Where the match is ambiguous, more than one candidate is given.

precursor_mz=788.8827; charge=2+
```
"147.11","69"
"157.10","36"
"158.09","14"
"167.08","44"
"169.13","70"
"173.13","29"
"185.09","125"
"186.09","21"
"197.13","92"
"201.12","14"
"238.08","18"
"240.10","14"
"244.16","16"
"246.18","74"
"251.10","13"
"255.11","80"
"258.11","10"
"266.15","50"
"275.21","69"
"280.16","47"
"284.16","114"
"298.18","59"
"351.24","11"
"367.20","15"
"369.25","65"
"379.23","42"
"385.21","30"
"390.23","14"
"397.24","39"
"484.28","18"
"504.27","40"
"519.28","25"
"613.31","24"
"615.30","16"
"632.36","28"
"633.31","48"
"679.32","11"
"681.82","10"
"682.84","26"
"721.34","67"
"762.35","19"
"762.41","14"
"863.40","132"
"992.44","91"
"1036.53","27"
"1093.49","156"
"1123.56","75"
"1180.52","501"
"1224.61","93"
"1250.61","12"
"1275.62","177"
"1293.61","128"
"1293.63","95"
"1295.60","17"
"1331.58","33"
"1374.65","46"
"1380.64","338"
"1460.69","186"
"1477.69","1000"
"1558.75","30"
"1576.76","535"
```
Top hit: VPSISTETEEEEVK
Confidence in the match: confident, 99%
Runners-up: none in contention
Elemental formula: C66H109N15O29
Share of listed intensity explained: 76%
Bond coverage: 12 of 13
Protein: RNA-binding protein 27 (Rbm27, Q5SFM8)
Residues: 1018-1031
Order taken from the database: none
Explained peaks:
mz,ion
147.11,y1
157.10,internal PS-CO
167.08,internal PS-H2O
169.13,a2
173.13,internal SI-CO
185.09,internal PS
197.13,b2
201.12,internal SI
246.18,y2
266.15,b3-H2O
280.16,internal PSI-H2O
284.16,b3
298.18,internal PSI
369.25,a4
379.23,b4-H2O
385.21,internal PSIS
397.24,b4
484.28,b5
504.27,y4
615.30,y5-H2O
633.31,y5
681.82,y12-H2O^2
762.35,y6
863.40,y7
992.44,y8
1093.49,y9
1180.52,y10
1293.61,y11
1331.58,b12
1380.64,y12
1477.69,y13
1576.76,parent

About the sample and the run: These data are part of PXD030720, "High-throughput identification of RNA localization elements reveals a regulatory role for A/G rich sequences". This sample is of Mus musculus origin. Recorded for this sample: material: RNA pull-down eluate from differentiated neuronal cell lysate; extract: desthiobiotinylated RNA affinity purification. Proteolysis: trypsin. Note that the instrument was Q Exactive HF. Fragment peaks have been charge-reduced to 1+ wherever their charge could be determined.